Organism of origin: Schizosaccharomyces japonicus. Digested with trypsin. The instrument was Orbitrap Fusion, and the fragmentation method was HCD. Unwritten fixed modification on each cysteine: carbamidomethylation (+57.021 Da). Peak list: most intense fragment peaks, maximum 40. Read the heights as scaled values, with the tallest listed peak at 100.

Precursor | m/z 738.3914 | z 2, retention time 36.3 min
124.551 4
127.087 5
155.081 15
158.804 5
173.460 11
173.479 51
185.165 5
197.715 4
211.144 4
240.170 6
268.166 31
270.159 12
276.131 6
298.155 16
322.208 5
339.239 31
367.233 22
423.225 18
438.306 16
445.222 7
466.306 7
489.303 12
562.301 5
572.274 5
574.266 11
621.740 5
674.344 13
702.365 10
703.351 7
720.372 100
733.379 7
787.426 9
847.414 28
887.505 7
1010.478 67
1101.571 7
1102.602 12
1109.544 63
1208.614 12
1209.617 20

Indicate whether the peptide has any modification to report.
Modifications to report: none.

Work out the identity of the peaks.
489.303 (y5), 847.414 (y8 +NED), 1010.478 (y9 +Y), 1109.544 (y10 +V), 1208.614 (y11 +V), 155.081 (b2 +GP), 268.166 (b3 +L), 367.233 (b4 +V), 466.306 (b5 +V), 127.087 (a2), 240.170 (a3), 339.239 (a4), 438.306 (a5), 211.144 (int(PL))

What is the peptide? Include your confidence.
GPLVVYNEDAGITK
P(correct): 99%

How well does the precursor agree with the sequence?
Theoretical m/z = 738.3907, thus error = +1.0 ppm.

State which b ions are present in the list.
b2, b3, b4 and b5.

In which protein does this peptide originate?
60S ribosomal protein L2 (rpl4, T0TB34), residues 206 to 219.

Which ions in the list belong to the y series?
y5, y8, y9, y10 and y11.